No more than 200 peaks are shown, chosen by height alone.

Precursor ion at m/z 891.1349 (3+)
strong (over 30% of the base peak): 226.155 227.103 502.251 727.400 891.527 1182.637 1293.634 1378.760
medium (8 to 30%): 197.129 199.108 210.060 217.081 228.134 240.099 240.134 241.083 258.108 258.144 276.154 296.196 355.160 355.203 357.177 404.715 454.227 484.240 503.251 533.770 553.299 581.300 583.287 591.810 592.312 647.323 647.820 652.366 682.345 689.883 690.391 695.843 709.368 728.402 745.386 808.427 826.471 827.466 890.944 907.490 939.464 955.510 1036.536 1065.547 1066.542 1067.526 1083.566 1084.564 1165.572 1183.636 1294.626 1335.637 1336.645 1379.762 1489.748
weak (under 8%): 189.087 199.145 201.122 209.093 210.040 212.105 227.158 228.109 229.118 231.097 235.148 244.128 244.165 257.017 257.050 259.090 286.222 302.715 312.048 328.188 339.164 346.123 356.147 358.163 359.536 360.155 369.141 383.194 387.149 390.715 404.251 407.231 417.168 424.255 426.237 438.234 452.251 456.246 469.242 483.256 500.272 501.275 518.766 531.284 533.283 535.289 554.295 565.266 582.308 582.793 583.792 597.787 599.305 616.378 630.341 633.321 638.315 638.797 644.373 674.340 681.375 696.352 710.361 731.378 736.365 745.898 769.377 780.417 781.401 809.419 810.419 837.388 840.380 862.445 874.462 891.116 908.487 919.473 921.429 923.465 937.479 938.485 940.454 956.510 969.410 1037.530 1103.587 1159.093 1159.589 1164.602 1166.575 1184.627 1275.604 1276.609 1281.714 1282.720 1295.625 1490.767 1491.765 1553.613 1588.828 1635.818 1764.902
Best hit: PEKPEQVVEEQPVVQEVPKPEEK (confidence 0.99)
PTMs: none
Elemental formula: C118H191N29O41
Intensity explained: 72%
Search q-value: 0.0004
Observed mass: 2670.383 Da
Explained peaks:
- 276.15: y_2+
- 502.25: y_4+
- 630.34: y_5+
- 727.40: y_6+
- 826.47: y_7+
- 955.51: y_8+
- 1083.57: y_9+
- 1182.64: y_10+
- 591.81: y_10++
- 1281.71: y_11+
- 1378.76: y_12+
- 689.88: y_12++
- 1764.90: y_15+
- 1159.09: y_20++
- 227.10: b_2+
- 355.20: b_3+
- 452.25: b_4+
- 581.30: b_5+
- 808.43: b_7+
- 404.72: b_7++
- 907.49: b_8+
- 1036.54: b_9+
- 518.77: b_9++
- 1165.57: b_10+
- 583.29: b_10++
- 1293.63: b_11+
- 647.32: b_11++
- 695.84: b_12++
- 1489.75: b_13+
- 745.39: b_13++
- 1588.83: b_14+
- 923.47: b_16++
- 258.14: y_2-H2O+
- 484.24: y_4-H2O+
- 710.36: y_6-NH3+
- 1065.55: y_9-H2O+
- 1066.54: y_9-NH3+
- 533.28: y_9-H2O++
- 533.77: y_9-NH3++
- 681.38: y_12-NH3++
- 809.42: y_14-H2O++
- 209.09: b_2-H2O+
- 1275.60: b_11-H2O+
- 1276.61: b_11-NH3+
- 638.32: b_11-H2O++
- 638.80: b_11-NH3++
- 736.37: b_13-H2O++
- 199.11: a_2+
- 424.26: a_4+
- 553.30: a_5+
- 197.13: internal PV
- 199.15: internal VV
- 201.12: internal VE-CO
- 226.16: internal KP
- 228.13: internal QV
- 229.12: internal VE
- 231.10: internal EE-CO
- 240.10: internal EQ-H2O
- 241.08: internal EE-H2O
- 258.11: internal EQ
- 259.09: internal EE
- 296.20: internal PVV
- 328.19: internal VVE
- 339.16: internal EQV-H2O
- 355.16: internal PEQ
- 356.15: internal PEE
- 357.18: internal EQV
- 358.16: internal VEE
- 369.14: internal EEQ-H2O
- 387.15: internal EEQ
- 454.23: internal PEQV
- 456.25: internal EQVV
- 483.26: internal KPEQ
- 652.37: internal PVVQEV
- 682.35: internal PEQVVE
- 227.16: internal KP M+1
- 228.11: b_2+ M+1
- 503.25: y_4+ M+1
- 582.31: b_5+ M+1
- 583.79: b_10++ M+1
- 592.31: y_10++ M+1
- 647.82: b_11++ M+1
- 728.40: y_6+ M+1
- 908.49: b_8+ M+1
- 956.51: y_8+ M+1
- 1084.56: y_9+ M+1
- 1159.59: y_20++ M+1
- 1166.58: b_10+ M+1
- 1183.64: y_10+ M+1
- 1282.72: y_11+ M+1
- 1379.76: y_12+ M+1

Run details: The study's record names Caenorhabditis elegans and Homo sapiens. The protein sample was treated with trypsin for digestion. Data were collected with HCD fragmentation on Q Exactive HF.